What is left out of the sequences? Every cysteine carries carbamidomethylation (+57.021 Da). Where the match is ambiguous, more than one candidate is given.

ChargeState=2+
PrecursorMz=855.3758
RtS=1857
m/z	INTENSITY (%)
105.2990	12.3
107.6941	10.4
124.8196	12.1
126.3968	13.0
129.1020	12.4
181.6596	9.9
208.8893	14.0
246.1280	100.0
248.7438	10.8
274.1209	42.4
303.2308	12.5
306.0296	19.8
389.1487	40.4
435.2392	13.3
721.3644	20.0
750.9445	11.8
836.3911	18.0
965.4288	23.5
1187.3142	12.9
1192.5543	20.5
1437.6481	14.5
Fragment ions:
m/z 129.1020: y1-H2O
m/z 246.1280: a2
m/z 274.1209: b2
m/z 389.1487: b3
m/z 435.2392: y3
m/z 721.3644: y6
m/z 836.3911: y7
m/z 965.4288: y8
m/z 1192.5543: y10
Best match: CLDENLEDASQCKK, very high
Modified residues: only the fixed ones; Chemical formula: C67H112N20O28S2; Calculated monoisotopic mass: 1708.7396 Da; Precursor error: -1.5 ppm; Taxon: Homo sapiens; Precursor neutral mass: 1708.737 Da; Order not fixed by the main ion series: C1-L2, N5-L6, A9-Q11, C12-K14

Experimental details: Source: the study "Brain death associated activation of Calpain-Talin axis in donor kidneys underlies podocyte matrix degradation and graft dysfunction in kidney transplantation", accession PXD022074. Source species: Homo sapiens. Recorded for this sample: run type: fraction series; material: kidney cortex biopsy, pooled; fraction: gel slice 23. Enzymatic digestion was performed using trypsin. Instrument = Q Exactive HF.